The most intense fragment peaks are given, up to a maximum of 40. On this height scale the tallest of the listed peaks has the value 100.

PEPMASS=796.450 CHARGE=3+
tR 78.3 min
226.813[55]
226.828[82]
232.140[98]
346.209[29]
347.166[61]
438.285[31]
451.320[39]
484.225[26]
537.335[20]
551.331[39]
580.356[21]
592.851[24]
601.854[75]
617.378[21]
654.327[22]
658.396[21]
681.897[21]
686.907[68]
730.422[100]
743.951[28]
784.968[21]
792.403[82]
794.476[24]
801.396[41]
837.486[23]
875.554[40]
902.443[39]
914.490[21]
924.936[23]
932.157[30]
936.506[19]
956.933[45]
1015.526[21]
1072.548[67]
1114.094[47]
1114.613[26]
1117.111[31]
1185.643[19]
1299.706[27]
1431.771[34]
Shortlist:
  [TMTpro]-RSTILPETIGLTFAVHN[Deamidated]GR	very high, 98%
Elemental formula: C100[13C]7H176N28[15N]2O31
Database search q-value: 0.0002
From protein: Small ribosomal subunit protein uS19 (rpsS, Q6MJ18)
Residues: 37-55
Protein's organism: Bdellovibrio bacteriovorus
Observed mass: 2386.328 Da
Peak assignments: [(232.140, "y2"), (347.166, "y3"), (484.225, "y4"), (654.327, "y6"), (801.396, "y7"), (902.443, "y8"), (1015.526, "y9"), (1072.548, "y10"), (1185.643, "y11"), (875.554, "b5"), (438.285, "b5++"), (551.331, "b7++"), (601.854, "b8++"), (658.396, "b9++"), (686.907, "b10++"), (592.851, "b8-H2O++"), (784.968, "b12-H2O++")]

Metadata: Enzyme used for proteolysis: trypsin. Run on Orbitrap Fusion Lumos.